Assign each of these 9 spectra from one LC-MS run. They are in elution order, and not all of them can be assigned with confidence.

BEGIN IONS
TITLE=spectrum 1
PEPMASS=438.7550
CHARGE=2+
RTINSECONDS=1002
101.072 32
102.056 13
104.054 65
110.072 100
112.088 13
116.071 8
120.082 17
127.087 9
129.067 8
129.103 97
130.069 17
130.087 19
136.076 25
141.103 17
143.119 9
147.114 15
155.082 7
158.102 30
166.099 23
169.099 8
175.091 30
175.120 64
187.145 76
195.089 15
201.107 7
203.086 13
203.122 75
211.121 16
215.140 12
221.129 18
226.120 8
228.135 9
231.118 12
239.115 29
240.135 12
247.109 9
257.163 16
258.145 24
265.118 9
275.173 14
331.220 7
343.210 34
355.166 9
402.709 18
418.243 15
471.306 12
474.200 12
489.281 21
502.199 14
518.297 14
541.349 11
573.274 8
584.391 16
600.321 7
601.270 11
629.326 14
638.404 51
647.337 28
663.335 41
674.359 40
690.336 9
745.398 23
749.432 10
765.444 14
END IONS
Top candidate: HTPPVAVR 0.35
Fragment matches: y1 = 175.120; y5 = 541.349; y6 = 638.404; b2 = 239.115; y2-17 = 257.163; a2 = 211.121; imm H = 110.072; imm R-17 = 112.088

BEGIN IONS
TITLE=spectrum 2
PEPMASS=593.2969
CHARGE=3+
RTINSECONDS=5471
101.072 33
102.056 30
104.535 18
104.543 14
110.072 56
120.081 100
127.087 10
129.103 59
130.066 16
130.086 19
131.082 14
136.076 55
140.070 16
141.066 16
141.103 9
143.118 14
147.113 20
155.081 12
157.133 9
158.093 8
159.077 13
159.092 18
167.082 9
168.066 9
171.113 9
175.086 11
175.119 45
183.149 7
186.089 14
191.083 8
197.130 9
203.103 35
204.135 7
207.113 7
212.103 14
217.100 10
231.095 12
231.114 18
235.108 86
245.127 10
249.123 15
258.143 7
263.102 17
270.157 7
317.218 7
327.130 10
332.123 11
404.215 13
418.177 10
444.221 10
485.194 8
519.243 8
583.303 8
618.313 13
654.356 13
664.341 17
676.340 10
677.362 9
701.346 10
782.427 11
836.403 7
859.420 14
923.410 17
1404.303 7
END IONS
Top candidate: TEPNDTGPALQAEHLGK 0.90
Fragment matches: y1 = 147.113; y2 = 204.135; y3 = 317.218; y6 = 654.356; y7 = 782.427; b2 = 231.095; y1-18 = 129.103; y1-17 = 130.086; a2 = 203.103; imm Q = 101.072; imm E = 102.056; imm H = 110.072
Probably co-isolated: DFSAM[Oxidation]VDAGEK [z=2] - b2 = 263.102; y4 = 404.215; y5 = 519.243; y6 = 618.313; y9 = 923.410

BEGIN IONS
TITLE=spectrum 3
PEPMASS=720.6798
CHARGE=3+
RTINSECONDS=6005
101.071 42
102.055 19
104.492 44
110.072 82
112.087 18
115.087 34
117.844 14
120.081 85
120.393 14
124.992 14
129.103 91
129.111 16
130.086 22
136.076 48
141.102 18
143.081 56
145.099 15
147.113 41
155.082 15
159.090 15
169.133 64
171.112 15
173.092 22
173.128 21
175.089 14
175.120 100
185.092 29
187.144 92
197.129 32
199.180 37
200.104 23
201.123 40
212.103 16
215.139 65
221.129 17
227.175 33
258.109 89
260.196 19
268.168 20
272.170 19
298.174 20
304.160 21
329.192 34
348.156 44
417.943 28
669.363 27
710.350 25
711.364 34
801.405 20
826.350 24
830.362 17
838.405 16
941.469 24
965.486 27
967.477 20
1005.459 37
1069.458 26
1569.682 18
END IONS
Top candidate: no confident match

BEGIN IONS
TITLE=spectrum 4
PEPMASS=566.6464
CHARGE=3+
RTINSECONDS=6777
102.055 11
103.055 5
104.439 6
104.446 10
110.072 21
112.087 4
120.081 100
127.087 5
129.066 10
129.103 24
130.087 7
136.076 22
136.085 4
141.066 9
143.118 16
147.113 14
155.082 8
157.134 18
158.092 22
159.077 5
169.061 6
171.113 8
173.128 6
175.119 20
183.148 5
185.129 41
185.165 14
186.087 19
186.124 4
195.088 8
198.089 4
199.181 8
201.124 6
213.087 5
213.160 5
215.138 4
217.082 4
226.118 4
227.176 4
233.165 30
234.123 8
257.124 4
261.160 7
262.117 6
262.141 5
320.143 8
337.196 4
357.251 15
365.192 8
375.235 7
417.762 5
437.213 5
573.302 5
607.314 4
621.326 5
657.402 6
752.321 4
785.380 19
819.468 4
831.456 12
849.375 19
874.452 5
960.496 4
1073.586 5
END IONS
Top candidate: FLAVGHIEPLSSGKDK 0.90
Fragment matches: y1 = 147.113; y2 = 262.141; y6 = 621.326; y8 = 831.456; y9 = 960.496; y10 = 1073.586; b2 = 261.160; y1-18 = 129.103; y1-17 = 130.087; a2 = 233.165; int(AVGH) = 365.192; int(GHIE) = 437.213; imm E = 102.055; imm H = 110.072; imm F = 120.081

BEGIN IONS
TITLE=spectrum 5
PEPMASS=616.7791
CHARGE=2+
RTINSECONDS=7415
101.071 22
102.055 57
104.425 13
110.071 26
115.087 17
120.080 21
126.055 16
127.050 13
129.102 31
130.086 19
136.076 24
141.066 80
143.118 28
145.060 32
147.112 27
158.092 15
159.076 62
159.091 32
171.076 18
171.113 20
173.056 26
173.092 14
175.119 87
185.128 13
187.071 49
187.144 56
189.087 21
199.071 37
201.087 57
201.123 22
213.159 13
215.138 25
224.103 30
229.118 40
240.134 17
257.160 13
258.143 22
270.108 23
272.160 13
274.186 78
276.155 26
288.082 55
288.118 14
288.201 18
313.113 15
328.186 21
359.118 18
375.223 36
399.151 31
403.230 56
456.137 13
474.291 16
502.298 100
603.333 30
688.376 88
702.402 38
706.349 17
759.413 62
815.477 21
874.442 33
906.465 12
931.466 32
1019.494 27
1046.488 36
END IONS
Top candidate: no reliable match

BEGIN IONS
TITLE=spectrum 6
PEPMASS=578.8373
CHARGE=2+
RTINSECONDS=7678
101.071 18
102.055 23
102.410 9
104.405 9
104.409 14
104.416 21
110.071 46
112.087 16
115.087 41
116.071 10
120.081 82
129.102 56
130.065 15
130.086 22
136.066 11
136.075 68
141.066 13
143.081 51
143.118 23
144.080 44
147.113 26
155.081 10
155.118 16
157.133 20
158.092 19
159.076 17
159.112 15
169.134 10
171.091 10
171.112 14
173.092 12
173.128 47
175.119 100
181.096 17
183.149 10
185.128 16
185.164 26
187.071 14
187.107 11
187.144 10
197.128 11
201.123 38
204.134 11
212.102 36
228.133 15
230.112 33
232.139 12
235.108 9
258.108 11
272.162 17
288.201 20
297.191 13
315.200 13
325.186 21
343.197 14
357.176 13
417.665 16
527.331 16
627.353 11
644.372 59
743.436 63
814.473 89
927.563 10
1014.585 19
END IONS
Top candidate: unknown

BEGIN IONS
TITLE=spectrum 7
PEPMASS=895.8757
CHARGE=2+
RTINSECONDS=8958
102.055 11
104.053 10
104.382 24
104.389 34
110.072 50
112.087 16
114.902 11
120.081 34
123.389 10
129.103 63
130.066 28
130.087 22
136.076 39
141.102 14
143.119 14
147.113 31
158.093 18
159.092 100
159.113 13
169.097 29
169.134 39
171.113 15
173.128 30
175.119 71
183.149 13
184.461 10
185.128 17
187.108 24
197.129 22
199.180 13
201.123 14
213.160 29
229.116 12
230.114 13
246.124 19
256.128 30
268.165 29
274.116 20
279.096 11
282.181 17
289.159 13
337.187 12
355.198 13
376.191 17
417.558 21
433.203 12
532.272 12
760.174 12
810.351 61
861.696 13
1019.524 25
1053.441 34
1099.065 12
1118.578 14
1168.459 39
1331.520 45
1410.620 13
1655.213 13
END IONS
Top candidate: unidentified

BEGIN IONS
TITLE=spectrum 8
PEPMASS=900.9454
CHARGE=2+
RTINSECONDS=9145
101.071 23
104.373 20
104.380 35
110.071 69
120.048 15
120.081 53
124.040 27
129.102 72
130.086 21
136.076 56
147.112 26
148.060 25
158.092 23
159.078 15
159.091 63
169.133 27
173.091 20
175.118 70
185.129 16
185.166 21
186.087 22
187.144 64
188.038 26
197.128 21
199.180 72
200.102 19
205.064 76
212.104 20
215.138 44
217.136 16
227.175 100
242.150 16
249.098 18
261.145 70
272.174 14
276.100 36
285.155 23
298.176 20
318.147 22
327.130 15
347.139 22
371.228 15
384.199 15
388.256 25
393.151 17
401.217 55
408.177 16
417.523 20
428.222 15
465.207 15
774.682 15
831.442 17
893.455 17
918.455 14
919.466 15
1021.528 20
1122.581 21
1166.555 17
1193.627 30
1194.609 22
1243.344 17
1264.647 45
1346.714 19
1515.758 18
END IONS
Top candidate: unknown

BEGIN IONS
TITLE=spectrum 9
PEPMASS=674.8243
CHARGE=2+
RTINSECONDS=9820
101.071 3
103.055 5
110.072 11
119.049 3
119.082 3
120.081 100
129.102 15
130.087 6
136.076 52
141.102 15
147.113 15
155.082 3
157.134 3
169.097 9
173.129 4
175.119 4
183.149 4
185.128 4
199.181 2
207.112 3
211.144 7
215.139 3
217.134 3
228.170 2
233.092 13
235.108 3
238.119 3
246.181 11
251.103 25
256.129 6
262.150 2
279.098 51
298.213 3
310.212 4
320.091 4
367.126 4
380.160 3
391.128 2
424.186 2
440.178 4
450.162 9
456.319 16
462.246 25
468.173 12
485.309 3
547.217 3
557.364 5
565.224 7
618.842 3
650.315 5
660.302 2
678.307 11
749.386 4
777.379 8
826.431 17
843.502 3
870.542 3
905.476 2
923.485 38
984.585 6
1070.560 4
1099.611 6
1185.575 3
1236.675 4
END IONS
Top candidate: unidentified

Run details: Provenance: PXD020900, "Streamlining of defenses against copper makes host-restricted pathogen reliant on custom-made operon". Sampled organism(s): Bordetella bronchiseptica. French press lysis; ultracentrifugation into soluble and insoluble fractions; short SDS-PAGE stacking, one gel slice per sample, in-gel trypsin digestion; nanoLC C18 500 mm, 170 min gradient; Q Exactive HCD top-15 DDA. Recorded for this sample: material: cells; medium: Stainer-Scholte medium. The proteins were cleaved with trypsin. Instrument for these spectra: Q Exactive.